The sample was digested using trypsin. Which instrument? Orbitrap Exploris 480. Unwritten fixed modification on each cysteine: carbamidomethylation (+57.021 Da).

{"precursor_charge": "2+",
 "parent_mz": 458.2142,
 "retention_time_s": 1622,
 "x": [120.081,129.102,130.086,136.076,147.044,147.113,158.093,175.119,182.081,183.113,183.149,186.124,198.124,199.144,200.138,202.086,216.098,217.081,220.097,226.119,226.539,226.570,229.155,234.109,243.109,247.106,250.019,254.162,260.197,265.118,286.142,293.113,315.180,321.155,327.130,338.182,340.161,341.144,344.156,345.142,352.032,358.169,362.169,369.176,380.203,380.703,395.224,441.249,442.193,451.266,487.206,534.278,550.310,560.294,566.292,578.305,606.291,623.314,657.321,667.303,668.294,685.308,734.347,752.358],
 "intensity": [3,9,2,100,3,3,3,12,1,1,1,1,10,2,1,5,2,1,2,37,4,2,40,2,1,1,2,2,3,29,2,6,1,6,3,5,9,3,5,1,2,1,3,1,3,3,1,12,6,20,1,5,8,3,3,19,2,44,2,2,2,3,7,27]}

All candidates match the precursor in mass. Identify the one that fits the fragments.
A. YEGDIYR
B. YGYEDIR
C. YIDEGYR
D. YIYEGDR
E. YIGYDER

(A)
Tally of matched b and y ions: 7 for A, 2 for B, 3 for C, 2 for D and 2 for E.

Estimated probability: 99%
Fragment ions: 136.08: imm Y | 623.31: y5 | 265.12: a2 | 752.36: y6 | 451.27: y3 | 175.12: y1 | 734.35: y6-H2O | 321.16: y2-NH3 | 293.11: b2 | 338.18: y2 | 158.09: y1-NH3 | 566.29: y4 | 606.29: y5-NH3 | 286.14: int GDI